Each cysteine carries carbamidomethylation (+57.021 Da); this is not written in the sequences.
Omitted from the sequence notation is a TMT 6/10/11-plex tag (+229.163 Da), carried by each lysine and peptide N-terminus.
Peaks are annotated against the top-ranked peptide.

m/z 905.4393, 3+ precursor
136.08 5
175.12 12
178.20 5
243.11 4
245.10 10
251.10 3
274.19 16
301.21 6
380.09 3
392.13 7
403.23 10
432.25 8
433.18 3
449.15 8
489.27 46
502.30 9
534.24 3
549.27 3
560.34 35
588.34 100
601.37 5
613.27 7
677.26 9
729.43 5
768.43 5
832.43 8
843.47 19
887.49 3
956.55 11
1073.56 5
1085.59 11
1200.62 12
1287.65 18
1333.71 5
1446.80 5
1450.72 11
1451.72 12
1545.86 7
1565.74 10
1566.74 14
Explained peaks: immonium Y at 136.08, y1 at 175.12, internal NQ at 243.11, internal PM[Oxidation] at 245.10, internal YS at 251.10, y2 at 274.19, b1 at 301.21, internal PM[Oxidation]M[Oxidation] at 392.13, y3 at 403.23, b2 at 432.25, internal M[Oxidation]GLD at 433.18, internal PM[Oxidation]M[Oxidation]G at 449.15, b3 at 489.27, y4 at 502.30, a4 at 560.34, b4 at 588.34, y5 at 601.37, internal PM[Oxidation]M[Oxidation]GLD at 677.26, y6 at 729.43, b6-CH4SO at 768.43, b6 at 832.43, y7 at 843.47, y8 at 956.55, y9 at 1085.59, y10 at 1200.62, y11 at 1287.65, y12 at 1450.72, y12 isotope at 1451.72, y13 at 1565.74, y13 isotope at 1566.74
Candidate peptides:
* AMGVPM[Oxidation]M[Oxidation]GLDYSDEINQVVEVR - very high, 99%
Elemental formula: C112[13C]4H189N28[15N]O39S3; Precursor mass error: -0.1 ppm; Backbone bonds with an ion: 18 of 21; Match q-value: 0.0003; Species: Mus musculus; Neutral mass: 2713.296 Da; Order not shown by the fragments: P5-M6, M7-L9

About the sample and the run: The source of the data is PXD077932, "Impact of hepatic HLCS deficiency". In terms of species, the sample is from Mus musculus. Sample conditions: run type: fraction series; material: liver; genotype: Hlcs floxed; time: 24 h fasted; tmt mix: eGFP-injected control and iCre-injected Hlcs liver knockout; fraction: 16. The proteins had been digested by trypsin. Mass spectrometer: Orbitrap Fusion Lumos. Fragmentation method: HCD.